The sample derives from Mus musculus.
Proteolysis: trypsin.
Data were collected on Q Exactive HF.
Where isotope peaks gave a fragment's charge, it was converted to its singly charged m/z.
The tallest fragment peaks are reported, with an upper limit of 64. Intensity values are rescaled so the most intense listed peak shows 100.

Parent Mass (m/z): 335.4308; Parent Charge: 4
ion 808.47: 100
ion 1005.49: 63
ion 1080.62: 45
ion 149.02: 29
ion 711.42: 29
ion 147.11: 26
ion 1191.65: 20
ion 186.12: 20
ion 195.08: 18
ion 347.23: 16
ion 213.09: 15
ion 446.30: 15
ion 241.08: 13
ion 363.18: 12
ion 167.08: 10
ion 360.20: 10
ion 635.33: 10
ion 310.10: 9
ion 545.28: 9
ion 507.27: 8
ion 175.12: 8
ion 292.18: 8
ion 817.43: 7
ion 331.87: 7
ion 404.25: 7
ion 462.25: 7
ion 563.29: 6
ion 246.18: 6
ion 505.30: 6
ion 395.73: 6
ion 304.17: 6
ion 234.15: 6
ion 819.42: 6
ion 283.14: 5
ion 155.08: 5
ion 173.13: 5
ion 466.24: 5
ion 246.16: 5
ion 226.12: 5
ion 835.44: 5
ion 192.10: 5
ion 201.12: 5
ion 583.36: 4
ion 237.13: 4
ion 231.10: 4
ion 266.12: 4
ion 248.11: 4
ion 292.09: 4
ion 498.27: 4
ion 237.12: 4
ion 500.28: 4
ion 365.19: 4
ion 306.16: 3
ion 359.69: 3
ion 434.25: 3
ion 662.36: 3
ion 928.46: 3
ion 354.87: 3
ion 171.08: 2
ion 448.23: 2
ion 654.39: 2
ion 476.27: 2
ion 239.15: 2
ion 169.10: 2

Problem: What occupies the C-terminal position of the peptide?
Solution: Lysine, written K.

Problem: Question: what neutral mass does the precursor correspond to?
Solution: Subtract 1.00728 from the m/z and multiply the result by 4: 1337.694 Da.

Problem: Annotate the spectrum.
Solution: 147.11 (y1), 246.18 (y2), 347.23 (y3), 446.30 (y4), 583.36 (y5), 292.18 (y5 2+), 654.39 (y6), 711.42 (y7), 808.47 (y8), 331.87 (y10 3+), 1080.62 (y11), 266.12 (b5 2+), 395.73 (y8-H2O 2+), 1191.65 (y12-H2O), 241.08 (b2-H2O), 231.10 (a2), 155.08 (internal PG), 173.13 (internal VT-CO), 186.12 (internal GK), 201.12 (internal VT), 226.12 (internal PGA), 237.13 (internal HV), 363.18 (internal PGAH), 365.19 (internal GAHV), 462.25 (internal PGAHV), 563.29 (internal PGAHVT)

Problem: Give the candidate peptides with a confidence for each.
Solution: EESGKPGAHVTVK
Assignment confidence: 99%

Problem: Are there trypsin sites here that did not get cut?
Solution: No missed sites.